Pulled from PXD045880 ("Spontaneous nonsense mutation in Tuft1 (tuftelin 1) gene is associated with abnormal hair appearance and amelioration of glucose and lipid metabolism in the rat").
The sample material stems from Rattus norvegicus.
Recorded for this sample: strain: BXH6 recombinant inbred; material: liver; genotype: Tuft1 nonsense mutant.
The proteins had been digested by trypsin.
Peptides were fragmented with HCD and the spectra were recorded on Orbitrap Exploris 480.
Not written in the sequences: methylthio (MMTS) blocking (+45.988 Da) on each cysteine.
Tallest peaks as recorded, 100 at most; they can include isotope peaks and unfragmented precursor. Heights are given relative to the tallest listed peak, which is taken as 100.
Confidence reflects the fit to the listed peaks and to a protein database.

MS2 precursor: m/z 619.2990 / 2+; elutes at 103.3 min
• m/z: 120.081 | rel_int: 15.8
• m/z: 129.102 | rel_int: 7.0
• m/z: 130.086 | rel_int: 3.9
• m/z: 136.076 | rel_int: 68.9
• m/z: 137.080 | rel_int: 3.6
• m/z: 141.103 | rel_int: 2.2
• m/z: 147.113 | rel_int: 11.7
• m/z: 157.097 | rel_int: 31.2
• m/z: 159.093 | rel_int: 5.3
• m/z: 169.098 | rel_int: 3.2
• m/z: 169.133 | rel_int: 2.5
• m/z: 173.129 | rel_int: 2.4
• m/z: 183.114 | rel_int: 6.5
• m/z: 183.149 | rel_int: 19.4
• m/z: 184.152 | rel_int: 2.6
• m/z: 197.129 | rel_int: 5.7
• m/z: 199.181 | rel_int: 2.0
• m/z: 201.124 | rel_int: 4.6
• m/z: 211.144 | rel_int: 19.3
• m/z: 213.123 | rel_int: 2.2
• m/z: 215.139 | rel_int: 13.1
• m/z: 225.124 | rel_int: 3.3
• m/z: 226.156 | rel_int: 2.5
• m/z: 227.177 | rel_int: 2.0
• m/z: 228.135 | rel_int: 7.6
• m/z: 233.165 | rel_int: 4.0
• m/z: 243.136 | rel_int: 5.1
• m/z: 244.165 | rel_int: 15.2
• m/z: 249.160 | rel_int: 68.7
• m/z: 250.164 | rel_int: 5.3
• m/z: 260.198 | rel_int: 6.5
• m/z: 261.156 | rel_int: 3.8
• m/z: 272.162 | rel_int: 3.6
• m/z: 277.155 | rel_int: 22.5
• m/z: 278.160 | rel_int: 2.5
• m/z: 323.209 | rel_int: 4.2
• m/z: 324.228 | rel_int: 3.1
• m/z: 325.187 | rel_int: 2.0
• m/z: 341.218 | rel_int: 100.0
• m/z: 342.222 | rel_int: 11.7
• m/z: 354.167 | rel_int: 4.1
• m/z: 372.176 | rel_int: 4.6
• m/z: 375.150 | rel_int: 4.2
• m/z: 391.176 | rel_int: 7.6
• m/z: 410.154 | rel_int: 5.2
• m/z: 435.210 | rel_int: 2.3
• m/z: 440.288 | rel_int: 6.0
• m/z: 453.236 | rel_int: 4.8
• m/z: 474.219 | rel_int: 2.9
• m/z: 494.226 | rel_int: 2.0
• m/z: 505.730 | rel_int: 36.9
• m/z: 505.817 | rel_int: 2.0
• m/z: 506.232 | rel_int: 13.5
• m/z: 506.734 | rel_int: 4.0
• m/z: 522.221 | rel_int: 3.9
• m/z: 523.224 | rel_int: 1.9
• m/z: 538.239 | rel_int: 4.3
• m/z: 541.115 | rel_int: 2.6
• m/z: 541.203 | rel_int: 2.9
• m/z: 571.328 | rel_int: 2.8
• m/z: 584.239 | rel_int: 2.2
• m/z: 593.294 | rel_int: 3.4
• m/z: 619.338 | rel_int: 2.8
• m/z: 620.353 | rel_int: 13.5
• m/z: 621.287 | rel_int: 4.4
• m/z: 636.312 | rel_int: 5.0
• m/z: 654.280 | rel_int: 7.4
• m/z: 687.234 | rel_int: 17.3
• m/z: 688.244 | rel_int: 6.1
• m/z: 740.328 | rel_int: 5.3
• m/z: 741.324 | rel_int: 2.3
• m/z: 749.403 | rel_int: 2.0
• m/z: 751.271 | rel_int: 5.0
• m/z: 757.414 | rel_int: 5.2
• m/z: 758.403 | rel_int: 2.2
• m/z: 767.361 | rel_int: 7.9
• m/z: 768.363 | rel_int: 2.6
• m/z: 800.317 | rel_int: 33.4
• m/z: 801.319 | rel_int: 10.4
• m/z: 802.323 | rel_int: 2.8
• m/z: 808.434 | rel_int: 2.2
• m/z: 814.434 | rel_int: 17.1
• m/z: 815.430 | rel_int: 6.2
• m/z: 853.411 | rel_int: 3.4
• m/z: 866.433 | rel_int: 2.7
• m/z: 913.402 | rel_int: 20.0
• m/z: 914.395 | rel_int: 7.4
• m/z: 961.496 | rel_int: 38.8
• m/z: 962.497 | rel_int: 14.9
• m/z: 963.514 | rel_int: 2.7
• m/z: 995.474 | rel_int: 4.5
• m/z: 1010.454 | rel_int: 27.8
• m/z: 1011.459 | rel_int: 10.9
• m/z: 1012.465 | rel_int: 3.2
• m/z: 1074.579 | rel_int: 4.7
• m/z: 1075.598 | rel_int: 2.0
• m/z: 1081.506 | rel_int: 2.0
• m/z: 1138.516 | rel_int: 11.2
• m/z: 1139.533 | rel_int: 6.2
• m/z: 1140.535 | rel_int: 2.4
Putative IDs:
1. VGAPLICCEIK, 99%
Modified residues: only the fixed ones
Bond coverage: 9 of 10
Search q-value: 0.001
Organism: Rattus norvegicus
Precursor neutral mass: 1236.583 Da
Fragment annotation:
mz,ion
505.73,y8^2
800.32,y6
157.10,b2
1010.45,y8
913.40,y7
687.23,y5
506.23,y8^2+i
147.11,y1
1138.52,y10
1011.46,y8+i
801.32,y6+i
228.14,b3
129.10,a2
260.20,y2
538.24,y4
506.73,y8^2+2i
130.09,y1-17
1012.47,y8+2i
324.23,internal PLI
802.32,y6+2i
325.19,b4